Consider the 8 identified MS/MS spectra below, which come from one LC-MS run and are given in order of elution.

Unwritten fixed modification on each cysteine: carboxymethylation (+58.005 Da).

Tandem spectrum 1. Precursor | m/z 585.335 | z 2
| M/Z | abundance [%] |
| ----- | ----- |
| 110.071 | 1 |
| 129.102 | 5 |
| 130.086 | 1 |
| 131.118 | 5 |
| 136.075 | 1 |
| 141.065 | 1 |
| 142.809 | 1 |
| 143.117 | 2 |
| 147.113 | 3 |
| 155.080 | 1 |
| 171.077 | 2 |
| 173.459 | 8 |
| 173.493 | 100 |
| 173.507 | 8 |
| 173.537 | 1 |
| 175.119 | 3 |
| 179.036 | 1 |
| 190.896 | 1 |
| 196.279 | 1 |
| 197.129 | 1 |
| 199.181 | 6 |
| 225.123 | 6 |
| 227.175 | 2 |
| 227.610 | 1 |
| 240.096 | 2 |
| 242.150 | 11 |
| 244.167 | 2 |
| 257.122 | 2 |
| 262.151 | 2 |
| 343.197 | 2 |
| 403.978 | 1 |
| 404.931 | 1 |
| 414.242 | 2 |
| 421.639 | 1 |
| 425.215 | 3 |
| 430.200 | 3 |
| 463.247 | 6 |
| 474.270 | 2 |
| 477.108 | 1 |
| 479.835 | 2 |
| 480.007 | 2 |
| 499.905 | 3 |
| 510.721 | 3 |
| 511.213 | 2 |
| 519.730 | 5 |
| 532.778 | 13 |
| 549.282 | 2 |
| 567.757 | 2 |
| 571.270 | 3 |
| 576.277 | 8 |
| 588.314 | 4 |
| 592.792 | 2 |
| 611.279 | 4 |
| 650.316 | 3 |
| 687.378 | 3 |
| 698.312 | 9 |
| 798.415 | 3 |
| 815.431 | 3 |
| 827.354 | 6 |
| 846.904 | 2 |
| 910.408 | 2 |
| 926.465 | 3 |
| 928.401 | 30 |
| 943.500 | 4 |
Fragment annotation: 147.113 -> y1, 474.270 -> y4, 588.314 -> y5, 687.378 -> y6, 815.431 -> y7, 943.500 -> y8, 227.175 -> b2, 129.102 -> y1-18, 130.086 -> y1-17, 798.415 -> y7-17, 926.465 -> y8-17, 199.181 -> a2
Sequence: LIQQVNAQQK, 90%
Elemental formula: C50H88N16O16
Theoretical neutral mass: 1168.6564 Da

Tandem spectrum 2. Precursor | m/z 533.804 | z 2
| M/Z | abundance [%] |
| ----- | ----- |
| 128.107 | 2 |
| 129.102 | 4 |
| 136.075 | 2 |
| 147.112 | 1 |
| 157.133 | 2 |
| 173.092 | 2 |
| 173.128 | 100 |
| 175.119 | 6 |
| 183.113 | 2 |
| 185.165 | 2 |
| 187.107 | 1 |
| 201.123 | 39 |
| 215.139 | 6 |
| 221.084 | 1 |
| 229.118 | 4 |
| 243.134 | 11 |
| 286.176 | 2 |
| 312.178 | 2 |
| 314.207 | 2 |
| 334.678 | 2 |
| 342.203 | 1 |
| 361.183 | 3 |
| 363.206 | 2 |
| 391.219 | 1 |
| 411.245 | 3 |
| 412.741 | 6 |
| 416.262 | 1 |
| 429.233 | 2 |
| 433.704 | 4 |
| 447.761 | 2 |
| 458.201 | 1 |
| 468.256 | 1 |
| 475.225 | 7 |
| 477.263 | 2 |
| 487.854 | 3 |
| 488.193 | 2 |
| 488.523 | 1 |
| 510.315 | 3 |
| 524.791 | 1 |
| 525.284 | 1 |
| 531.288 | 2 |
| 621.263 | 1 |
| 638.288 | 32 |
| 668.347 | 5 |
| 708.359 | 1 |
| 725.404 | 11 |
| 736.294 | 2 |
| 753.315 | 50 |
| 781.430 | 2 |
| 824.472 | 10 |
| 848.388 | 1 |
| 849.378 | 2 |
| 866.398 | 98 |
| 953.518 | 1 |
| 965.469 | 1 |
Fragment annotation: 175.119 -> y1, 312.178 -> y2, 411.245 -> y3, 510.315 -> y4, 725.404 -> y6, 363.206 -> y6^2, 824.472 -> y7, 412.741 -> y7^2, 953.518 -> y8, 477.263 -> y8^2, 243.134 -> b2, 342.203 -> b3, 429.233 -> b4, 468.256 -> y8-18^2, 215.139 -> a2, 314.207 -> a3, 525.284 -> precursor-17^2
Sequence: LEVSQVVHR, 99%
Elemental formula: C46H79N15O14
Theoretical neutral mass: 1065.5931 Da
Probably co-isolated: TVIDYNGER, charge 2, m/z 533.76; its peaks: 201.123 -> b2, 361.183 -> y3, 475.225 -> y4, 638.288 -> y5, 753.315 -> y6, 866.398 -> y7, 965.469 -> y8

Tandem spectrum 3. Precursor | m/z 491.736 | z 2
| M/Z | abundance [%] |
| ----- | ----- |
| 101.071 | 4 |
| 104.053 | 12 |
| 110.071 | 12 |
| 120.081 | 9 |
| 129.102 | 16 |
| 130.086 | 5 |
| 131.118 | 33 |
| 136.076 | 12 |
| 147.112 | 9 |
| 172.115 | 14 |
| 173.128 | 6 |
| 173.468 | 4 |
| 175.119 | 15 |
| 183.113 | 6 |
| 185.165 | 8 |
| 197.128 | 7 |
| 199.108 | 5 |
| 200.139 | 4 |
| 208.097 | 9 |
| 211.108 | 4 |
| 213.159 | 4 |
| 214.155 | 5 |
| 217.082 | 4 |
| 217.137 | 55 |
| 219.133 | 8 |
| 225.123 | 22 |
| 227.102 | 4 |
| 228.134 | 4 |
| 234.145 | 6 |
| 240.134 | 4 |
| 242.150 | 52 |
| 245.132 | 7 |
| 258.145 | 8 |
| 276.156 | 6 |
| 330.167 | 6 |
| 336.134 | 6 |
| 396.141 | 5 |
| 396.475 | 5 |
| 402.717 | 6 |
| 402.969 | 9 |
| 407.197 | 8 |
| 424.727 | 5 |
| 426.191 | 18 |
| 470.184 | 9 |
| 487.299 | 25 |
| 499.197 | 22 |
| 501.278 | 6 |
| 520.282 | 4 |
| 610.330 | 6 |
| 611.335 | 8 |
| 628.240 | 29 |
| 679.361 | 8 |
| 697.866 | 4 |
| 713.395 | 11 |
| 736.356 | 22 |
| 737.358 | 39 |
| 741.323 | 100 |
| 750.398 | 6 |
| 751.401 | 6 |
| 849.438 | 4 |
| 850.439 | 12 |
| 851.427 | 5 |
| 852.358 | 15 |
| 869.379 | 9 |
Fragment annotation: 175.119 -> y1, 336.134 -> y2, 499.197 -> y3, 628.240 -> y4, 741.323 -> y5, 869.379 -> y6, 242.150 -> b2, 852.358 -> y6-17, 426.191 -> y6-18^2, 225.123 -> b2-17, 214.155 -> a2, 101.071 -> Imm-Q, 136.076 -> Imm-Y
Sequence: LQLEYCR, 99%
Elemental formula: C42H67N11O14S
Theoretical neutral mass: 981.4590 Da

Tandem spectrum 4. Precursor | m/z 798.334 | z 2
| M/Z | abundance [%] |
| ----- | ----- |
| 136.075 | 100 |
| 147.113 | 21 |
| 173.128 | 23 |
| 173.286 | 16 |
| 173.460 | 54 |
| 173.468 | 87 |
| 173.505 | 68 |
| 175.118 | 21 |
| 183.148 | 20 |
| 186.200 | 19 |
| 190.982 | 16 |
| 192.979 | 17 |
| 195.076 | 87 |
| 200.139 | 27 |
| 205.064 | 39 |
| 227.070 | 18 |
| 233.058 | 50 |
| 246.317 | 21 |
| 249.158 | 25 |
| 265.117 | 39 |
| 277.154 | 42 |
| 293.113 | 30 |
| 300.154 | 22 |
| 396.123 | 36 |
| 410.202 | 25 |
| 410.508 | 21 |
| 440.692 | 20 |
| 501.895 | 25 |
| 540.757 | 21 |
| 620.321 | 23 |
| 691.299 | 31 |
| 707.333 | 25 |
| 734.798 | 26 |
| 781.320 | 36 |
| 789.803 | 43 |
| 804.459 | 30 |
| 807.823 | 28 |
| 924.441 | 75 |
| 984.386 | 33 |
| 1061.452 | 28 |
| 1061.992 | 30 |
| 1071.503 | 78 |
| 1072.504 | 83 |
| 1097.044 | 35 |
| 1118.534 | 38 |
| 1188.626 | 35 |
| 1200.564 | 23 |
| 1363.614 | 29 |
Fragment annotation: 147.113 -> y1, 924.441 -> y8, 1071.503 -> y9, 1200.564 -> y10, 1363.614 -> y11, 233.058 -> b2, 396.123 -> b3, 410.202 -> y7-18^2, 205.064 -> a2, 136.075 -> Imm-Y, 1072.504 -> y9 13C
Sequence: CAYEFSETESMLK, 90%
Elemental formula: C68H102N14O26S2
Theoretical neutral mass: 1594.6531 Da

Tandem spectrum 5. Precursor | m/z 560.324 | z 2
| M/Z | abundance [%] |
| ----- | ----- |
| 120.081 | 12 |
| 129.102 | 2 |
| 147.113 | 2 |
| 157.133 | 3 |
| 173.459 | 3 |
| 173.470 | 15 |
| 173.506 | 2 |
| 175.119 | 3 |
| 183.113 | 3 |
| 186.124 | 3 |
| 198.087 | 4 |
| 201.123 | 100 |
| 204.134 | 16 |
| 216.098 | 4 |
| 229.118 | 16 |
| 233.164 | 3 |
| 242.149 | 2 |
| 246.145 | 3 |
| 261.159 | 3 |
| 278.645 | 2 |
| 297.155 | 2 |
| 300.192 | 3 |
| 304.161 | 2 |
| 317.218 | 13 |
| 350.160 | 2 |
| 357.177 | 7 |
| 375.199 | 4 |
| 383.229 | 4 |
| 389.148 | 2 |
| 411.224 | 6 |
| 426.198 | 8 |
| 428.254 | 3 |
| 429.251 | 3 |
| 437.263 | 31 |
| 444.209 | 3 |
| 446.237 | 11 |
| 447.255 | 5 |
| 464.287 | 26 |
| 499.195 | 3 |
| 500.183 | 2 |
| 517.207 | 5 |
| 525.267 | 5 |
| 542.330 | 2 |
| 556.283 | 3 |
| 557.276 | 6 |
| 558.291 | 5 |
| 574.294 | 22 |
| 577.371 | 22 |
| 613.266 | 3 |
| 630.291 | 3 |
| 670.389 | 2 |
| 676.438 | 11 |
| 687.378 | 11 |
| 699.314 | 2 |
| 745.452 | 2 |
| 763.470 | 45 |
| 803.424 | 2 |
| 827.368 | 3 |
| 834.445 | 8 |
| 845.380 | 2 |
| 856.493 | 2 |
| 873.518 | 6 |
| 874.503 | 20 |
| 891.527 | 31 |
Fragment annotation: 147.113 -> y1, 204.134 -> y2, 317.218 -> y3, 464.287 -> y4, 577.371 -> y5, 676.438 -> y6, 763.470 -> y7, 891.527 -> y8, 229.118 -> b2, 357.177 -> b3, 444.209 -> b4, 803.424 -> b7, 129.102 -> y1-18, 186.124 -> y2-18, 300.192 -> y3-17, 873.518 -> y8-18, 874.503 -> y8-17, 437.263 -> y8-18^2, 426.198 -> b4-18, 525.267 -> b5-18, 201.123 -> a2, 198.087 -> int QS-18, 216.098 -> int QS, 233.164 -> int IF-28, 242.149 -> int IQ, 261.159 -> int IF, 120.081 -> Imm-F
Sequence: DIQSVIFLGK, 99%
Elemental formula: C52H86N12O15
Theoretical neutral mass: 1118.6336 Da

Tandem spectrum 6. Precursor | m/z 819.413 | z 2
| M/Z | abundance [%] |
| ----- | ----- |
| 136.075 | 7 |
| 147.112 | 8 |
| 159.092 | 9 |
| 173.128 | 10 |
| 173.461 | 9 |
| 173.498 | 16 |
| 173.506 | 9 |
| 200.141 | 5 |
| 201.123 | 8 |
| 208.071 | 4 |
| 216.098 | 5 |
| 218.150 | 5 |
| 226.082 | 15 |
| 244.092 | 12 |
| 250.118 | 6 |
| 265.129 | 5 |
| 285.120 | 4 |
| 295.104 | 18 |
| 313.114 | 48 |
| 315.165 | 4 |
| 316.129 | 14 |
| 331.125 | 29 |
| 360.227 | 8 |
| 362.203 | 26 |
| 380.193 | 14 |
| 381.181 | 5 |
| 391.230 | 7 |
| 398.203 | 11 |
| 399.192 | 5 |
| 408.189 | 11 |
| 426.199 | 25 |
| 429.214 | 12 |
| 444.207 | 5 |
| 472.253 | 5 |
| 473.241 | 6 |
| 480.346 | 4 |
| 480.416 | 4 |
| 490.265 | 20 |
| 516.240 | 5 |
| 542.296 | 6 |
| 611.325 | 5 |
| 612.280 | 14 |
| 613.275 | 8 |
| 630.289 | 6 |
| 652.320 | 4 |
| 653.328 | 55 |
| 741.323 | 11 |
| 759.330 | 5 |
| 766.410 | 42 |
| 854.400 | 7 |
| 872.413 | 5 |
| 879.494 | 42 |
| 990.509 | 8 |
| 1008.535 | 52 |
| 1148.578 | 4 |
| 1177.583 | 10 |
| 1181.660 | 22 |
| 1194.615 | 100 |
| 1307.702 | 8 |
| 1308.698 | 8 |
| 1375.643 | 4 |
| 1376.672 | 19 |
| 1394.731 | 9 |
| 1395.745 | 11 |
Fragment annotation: 147.112 -> y1, 362.203 -> y3, 490.265 -> y4, 653.328 -> y5, 766.410 -> y6, 879.494 -> y7, 1008.535 -> y8, 1194.615 -> y9, 1307.702 -> y10, 1394.731 -> y11, 244.092 -> b2, 331.125 -> b3, 444.207 -> b4, 630.289 -> b5, 759.330 -> b6, 872.413 -> b7, 472.253 -> y4-18, 1177.583 -> y9-17, 226.082 -> b2-18, 313.114 -> b3-18, 426.199 -> b4-18, 612.280 -> b5-18, 741.323 -> b6-18, 854.400 -> b7-18, 216.098 -> a2, 173.128 -> int SI-28, 201.123 -> int SI, 315.165 -> int NSI, 316.129 -> int WE, 429.214 -> int IWE, 542.296 -> int IWEL, 136.075 -> Imm-Y, 159.092 -> Imm-W, 1308.698 -> y10 13C, 1395.745 -> y11 13C
Sequence: ENSIWELLYQSQK, 99%
Elemental formula: C74H112N18O24
Theoretical neutral mass: 1636.8097 Da

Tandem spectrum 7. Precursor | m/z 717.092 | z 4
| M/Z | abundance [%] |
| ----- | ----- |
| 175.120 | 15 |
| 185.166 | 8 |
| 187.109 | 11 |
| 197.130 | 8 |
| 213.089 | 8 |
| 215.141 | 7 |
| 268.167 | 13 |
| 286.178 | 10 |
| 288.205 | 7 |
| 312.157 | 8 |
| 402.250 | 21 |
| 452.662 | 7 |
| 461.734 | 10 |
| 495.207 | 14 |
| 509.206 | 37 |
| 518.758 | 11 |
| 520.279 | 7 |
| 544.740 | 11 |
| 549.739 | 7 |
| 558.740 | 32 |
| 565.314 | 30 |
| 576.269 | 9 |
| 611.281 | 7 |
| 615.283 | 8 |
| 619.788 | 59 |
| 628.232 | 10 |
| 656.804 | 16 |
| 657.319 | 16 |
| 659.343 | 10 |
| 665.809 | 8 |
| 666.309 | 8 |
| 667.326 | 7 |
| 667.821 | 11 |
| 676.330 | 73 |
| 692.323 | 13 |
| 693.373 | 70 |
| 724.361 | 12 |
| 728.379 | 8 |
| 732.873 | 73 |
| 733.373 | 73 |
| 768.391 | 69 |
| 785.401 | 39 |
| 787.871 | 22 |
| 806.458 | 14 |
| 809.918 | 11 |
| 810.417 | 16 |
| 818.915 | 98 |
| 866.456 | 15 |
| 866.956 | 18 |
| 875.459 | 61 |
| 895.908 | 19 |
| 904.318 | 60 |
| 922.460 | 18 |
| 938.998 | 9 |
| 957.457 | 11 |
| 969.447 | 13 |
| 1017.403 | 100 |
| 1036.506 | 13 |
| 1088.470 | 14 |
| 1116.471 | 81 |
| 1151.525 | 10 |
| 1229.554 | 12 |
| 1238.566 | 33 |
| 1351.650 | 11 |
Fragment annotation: 175.120 -> y1, 728.379 -> y6, 785.401 -> y7, 922.460 -> y8, 461.734 -> y8^2, 1036.506 -> y9, 518.758 -> y9^2, 1151.525 -> y10, 576.269 -> y10^2, 1238.566 -> y11, 619.788 -> y11^2, 1351.650 -> y12, 676.330 -> y12^2, 732.873 -> y13^2, 768.391 -> y14^2, 818.915 -> y15^2, 875.459 -> y16^2, 904.318 -> b8, 452.662 -> b8^2, 1017.403 -> b9, 509.206 -> b9^2, 1116.471 -> b10, 558.740 -> b10^2, 1229.554 -> b11, 615.283 -> b11^2, 665.809 -> b12^2, 667.326 -> y12-18^2, 667.821 -> y12-17^2, 724.361 -> y13-17^2, 866.456 -> y16-18^2, 549.739 -> b10-18^2, 656.804 -> b12-18^2, 692.323 -> b13-18^2, 1088.470 -> a10, 197.130 -> int LT-18, 213.089 -> int PD, 215.141 -> int LT, 268.167 -> int LTA-18, 286.178 -> int LTA, 666.309 -> b12^2 13C, 733.373 -> y13^2 13C, 866.956 -> y16-18^2 13C
Sequence: GDDRCSPDLVLTALLSDNHGATYAFR, 99%
Elemental formula: C122H189N35O43S
Theoretical neutral mass: 2864.3399 Da

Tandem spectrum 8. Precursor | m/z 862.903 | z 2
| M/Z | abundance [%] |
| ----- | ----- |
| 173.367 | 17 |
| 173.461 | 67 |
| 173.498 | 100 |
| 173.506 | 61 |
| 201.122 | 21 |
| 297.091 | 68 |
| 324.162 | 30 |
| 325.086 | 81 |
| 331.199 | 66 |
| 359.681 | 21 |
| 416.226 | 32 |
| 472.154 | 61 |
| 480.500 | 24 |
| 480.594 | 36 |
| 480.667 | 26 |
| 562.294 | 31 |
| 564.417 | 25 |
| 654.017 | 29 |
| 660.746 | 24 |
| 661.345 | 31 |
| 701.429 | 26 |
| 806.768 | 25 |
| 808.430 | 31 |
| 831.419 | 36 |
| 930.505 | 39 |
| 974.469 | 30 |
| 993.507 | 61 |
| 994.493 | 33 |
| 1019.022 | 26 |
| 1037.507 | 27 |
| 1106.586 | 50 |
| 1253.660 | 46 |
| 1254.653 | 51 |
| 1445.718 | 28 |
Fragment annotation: 661.345 -> y6, 808.430 -> y7, 993.507 -> y9, 1106.586 -> y10, 1253.660 -> y11, 325.086 -> b2, 472.154 -> b3, 297.091 -> a2, 1254.653 -> y11 13C
Sequence: CYFFLNAFVDTAQK, 90%
Elemental formula: C81H113N17O23S
Theoretical neutral mass: 1723.7916 Da

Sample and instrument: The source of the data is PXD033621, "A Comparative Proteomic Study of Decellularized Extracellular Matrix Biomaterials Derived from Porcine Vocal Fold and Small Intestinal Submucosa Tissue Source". Sample organism: Sus scrofa. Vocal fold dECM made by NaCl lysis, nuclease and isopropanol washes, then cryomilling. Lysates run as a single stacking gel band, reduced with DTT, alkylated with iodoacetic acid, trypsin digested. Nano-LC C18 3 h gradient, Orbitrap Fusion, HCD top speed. Sample conditions: material: vocal fold; treatment: native (not decellularized). Proteolysis was carried out with trypsin. Instrument = Orbitrap Fusion.